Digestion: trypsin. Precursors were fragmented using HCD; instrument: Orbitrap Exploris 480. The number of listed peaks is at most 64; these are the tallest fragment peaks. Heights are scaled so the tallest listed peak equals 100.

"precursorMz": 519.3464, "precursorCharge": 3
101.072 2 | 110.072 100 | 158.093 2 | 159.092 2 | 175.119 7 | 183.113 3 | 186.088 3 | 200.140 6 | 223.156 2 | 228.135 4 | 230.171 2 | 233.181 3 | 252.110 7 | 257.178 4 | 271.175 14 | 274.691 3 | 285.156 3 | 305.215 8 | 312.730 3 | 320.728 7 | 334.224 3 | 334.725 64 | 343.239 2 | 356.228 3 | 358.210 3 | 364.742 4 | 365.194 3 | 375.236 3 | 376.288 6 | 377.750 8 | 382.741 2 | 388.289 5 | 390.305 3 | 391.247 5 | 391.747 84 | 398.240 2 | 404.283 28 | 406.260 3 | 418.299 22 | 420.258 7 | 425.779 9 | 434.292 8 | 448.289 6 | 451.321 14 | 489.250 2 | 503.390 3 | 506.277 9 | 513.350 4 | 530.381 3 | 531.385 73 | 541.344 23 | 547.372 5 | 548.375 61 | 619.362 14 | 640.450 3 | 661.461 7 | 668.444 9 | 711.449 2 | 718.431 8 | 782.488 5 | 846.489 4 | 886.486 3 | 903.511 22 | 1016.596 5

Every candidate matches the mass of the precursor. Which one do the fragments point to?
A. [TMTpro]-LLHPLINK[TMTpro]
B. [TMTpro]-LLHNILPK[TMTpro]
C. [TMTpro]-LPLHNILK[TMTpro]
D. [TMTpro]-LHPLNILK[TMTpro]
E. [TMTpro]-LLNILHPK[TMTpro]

Select B ([TMTpro]-LLHNILPK[TMTpro]). Compare the matched b and y ions: 5 for A, 11 for B, 2 for C, 2 for D and 5 for E.

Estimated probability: 0.99
Marked peaks: 110.072: imm(H), 200.140: int. NI-CO, 228.135: int. NI, 252.110: int. HN, 274.691: y2++, 305.215: tag ion, 334.725: b3++, 365.194: int. LHN, 382.741: b4-H2O++, 390.305: a1, 391.747: b4++, 418.299: b1, 434.292: y1-NH3, 448.289: b5++, 451.321: y1, 503.390: a2, 531.385: b2, 548.375: y2, 640.450: a3, 661.461: y3, 668.444: b3, 782.488: b4
Likely co-fragmented peptide: [TMTpro]-VHIGQVIMSIR, 3+, precursor 519.65. Ions: 175.119: y1, 375.236: y3, 506.277: y4, 541.344: b2, 619.362: y5, 711.449: b4, 718.431: y6, 846.489: y7, 903.511: y8, 1016.596: y9